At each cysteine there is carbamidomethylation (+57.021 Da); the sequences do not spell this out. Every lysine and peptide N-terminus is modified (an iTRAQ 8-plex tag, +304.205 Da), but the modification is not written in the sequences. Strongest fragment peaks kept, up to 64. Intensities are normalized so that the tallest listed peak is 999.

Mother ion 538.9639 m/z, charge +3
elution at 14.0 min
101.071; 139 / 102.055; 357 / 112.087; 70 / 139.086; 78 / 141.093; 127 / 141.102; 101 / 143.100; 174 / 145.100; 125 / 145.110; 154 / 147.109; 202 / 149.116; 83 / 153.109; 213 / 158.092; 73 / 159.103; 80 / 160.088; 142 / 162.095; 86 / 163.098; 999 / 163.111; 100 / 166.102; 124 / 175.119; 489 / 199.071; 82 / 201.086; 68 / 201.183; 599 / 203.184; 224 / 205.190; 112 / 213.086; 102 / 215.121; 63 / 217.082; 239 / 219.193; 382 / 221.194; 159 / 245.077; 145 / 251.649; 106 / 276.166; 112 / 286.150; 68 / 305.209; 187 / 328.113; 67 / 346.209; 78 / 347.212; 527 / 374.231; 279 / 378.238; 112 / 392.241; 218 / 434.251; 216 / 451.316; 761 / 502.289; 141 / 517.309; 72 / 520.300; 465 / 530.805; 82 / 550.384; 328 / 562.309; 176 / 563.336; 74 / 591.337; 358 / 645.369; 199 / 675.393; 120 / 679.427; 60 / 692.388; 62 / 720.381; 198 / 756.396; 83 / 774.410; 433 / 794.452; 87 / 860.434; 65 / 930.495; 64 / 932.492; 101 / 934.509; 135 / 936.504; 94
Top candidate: SQAETN(+0.98)EVK, 0.98
Theoretical neutral mass: 1613.8722 Da | Precursor mass error: -1.4 ppm | Matched intensity: 28% | Protein: Ribulose bisphosphate carboxylase large chain (cbbL, B0JVL8) | Location: 224-232 | Order not fixed by the main ion series: none
Fragment ions:
451.316  y1
520.300  b2
591.337  b3
102.055  E immonium
550.384  y2
392.241  b1
720.381  b4
305.209  cleaved tag
502.289  b2-H2O
101.071  Q immonium
794.452  y4
692.388  a4
679.427  y3

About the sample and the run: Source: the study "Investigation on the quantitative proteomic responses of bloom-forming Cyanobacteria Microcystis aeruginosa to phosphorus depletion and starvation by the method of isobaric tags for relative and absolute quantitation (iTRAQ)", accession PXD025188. Taxon: Microcystis aeruginosa. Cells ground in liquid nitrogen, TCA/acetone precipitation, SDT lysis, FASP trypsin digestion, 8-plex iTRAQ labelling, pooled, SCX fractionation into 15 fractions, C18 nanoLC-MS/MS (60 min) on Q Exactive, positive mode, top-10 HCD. The peptides result from digestion with trypsin. The mass spectrometer used was Q Exactive HF, with HCD as the fragmentation method.